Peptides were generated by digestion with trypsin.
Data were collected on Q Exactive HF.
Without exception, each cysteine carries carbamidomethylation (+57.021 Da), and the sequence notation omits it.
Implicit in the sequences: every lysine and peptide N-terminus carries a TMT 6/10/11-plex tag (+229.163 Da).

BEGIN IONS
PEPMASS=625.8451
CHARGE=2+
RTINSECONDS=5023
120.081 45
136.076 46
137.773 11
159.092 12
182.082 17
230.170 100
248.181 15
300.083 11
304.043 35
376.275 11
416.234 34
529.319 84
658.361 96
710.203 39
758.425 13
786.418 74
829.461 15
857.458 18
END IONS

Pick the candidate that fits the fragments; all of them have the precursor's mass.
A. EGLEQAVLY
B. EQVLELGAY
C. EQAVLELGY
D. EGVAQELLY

Best fit: A
Matched b and y ions by option: 6 for A, 1 for B, 1 for C and 2 for D.

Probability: 99%
What each peak is: 230.170 = intact tag | 658.361 = b(4) | 529.319 = b(3) | 786.418 = b(5) | 136.076 = immonium Y | 416.234 = b(2) | 857.458 = b(6) | 182.082 = y(1) | 829.461 = a(6) | 758.425 = a(5)